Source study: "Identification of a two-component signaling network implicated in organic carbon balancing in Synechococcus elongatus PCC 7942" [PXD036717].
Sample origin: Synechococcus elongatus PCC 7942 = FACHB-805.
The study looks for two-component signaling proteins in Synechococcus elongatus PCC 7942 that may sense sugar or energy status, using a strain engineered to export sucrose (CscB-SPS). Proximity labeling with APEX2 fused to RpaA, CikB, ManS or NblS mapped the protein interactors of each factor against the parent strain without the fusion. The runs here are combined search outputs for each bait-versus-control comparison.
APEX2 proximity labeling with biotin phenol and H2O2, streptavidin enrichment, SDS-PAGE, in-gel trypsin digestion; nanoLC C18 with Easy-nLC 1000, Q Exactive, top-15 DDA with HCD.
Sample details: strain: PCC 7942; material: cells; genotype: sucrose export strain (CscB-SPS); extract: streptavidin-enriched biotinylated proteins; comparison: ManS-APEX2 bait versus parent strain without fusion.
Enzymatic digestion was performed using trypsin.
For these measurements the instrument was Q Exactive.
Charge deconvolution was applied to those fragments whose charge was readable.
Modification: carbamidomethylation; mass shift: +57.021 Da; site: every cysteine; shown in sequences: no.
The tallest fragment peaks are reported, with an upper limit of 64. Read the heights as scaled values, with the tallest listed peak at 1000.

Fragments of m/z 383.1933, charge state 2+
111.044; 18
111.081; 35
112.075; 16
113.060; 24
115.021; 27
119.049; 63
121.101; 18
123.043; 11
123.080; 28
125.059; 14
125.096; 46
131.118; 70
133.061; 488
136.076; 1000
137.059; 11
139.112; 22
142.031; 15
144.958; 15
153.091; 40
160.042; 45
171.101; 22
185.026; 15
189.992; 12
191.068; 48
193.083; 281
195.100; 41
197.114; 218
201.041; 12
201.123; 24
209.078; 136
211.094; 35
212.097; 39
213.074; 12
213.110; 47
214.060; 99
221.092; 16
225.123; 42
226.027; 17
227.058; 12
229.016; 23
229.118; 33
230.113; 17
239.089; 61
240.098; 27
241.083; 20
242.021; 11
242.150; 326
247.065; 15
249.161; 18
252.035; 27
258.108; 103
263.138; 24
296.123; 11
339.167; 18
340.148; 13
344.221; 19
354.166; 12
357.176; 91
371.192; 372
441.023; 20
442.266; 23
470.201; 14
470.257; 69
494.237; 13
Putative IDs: {"IQEVYGG": 0.80}
Identified fragments:
imm. Y 136.076
y2 133.061
b3 371.192
b2 242.150
internal QE 258.108
internal QEV 357.176
b4 470.257
b2-NH3 225.123
internal EV 229.118
internal QE-H2O 240.098
internal EV-CO 201.123
internal VY 263.138
a4 442.266
internal QEV-H2O 339.167
internal QE-CO 230.113
internal YG 221.092
b3-NH3 354.166
y3 296.123